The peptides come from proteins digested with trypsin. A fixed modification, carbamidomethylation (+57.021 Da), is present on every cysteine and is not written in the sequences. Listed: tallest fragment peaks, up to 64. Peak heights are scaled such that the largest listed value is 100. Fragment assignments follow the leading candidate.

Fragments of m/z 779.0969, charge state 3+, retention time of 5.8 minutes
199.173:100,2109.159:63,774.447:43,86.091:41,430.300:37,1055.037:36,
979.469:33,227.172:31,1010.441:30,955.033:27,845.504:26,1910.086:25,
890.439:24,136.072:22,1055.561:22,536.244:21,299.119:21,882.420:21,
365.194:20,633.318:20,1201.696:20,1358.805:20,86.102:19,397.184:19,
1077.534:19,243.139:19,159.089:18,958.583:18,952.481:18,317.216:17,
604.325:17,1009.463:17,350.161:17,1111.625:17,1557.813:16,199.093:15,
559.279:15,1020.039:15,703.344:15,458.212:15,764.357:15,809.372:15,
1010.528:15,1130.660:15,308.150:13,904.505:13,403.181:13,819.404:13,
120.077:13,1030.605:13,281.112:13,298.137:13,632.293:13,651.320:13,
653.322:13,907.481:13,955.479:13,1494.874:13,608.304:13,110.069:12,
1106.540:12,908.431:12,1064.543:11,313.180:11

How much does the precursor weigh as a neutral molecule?
The value is 2334.269 Da, the product of (m/z − 1.00728) and 3.

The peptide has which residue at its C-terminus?
The residue is lysine (K).

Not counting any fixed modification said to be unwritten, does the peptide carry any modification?
None to report.

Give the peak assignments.
317.216  y3 +GLK
430.300  y4 +L
774.447  y7 +CAL
845.504  y8 +A
958.583  y9 +I
1130.660  y11 +TA
1201.696  y12 +A
1494.874  y15 +HGV
904.505  y19++
955.033  y20++ +T
2109.159  y22 +AE
1055.037  y22++
1111.625  y23++ +I
227.172  b2 +II
1010.528  y21-H2O++
559.279  b12-NH3++
199.173  a2
365.194  internal-HGVA
110.069  H immonium

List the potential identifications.
IIAETGAGQHGVATAIACALLGLK - 99%